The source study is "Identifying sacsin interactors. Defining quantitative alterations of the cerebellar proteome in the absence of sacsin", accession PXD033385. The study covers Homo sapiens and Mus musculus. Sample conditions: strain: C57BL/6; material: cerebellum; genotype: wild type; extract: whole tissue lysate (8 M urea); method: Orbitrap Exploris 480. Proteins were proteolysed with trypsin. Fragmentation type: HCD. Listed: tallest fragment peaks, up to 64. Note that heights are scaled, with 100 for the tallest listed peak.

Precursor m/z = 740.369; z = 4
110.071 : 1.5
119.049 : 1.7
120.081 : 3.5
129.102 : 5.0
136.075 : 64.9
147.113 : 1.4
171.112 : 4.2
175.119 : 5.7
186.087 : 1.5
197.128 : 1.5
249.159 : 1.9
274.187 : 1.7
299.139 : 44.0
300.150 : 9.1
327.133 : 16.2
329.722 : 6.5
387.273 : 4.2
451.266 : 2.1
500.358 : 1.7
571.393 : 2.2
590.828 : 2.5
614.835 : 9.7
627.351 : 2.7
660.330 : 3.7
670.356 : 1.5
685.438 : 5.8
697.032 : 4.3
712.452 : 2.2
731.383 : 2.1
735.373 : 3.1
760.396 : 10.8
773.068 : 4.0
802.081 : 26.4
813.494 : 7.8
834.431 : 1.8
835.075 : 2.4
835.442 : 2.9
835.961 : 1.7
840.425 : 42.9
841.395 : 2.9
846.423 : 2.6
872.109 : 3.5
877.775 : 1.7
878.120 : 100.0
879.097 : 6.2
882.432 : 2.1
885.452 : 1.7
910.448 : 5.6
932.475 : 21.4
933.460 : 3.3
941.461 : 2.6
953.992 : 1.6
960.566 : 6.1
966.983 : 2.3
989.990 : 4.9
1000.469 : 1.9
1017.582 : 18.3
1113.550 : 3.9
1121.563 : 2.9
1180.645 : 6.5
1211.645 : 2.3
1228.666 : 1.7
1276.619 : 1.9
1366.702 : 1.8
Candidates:
#1 YYLDSLDRIGAGDYQPTEQDILRTR	secure, 99%
PTMs: none
Formula: C129H200N36O44
Share of listed intensity explained: 72%
Backbone bonds with an ion: 15 of 24
Source protein: Guanine nucleotide-binding protein G(o) subunit alpha (Gnao1, P18872)
Location: 155-179
Ion assignments: 136.075 = imm. Y | 175.119 = y1 | 186.087 = internal GAG | 299.139 = a2 | 327.133 = b2 | 329.722 = y5²⁺ | 451.266 = y7²⁺ | 614.835 = y10²⁺ | 670.356 = y11-NH3²⁺ | 697.032 = y18³⁺ | 735.373 = y19³⁺ | 760.396 = y12²⁺ | 773.068 = y20³⁺ | 802.081 = y21³⁺ | 840.425 = y22³⁺ | 846.423 = y14²⁺ | 878.120 = y23³⁺ | 910.448 = y16²⁺ | 932.475 = y24³⁺ | 966.983 = y17²⁺ | 1121.563 = b9-H2O | 1211.645 = y10-NH3 | 1228.666 = y10
Likely also present: LGEYGFQNAILVR, charge 2, m/z 740.40; its peaks: 171.112 = b2 | 274.187 = y2 | 387.273 = y3 | 500.358 = y4 | 571.393 = y5 | 685.438 = y6 | 813.494 = y7 | 960.566 = y8 | 1017.582 = y9 | 1180.645 = y10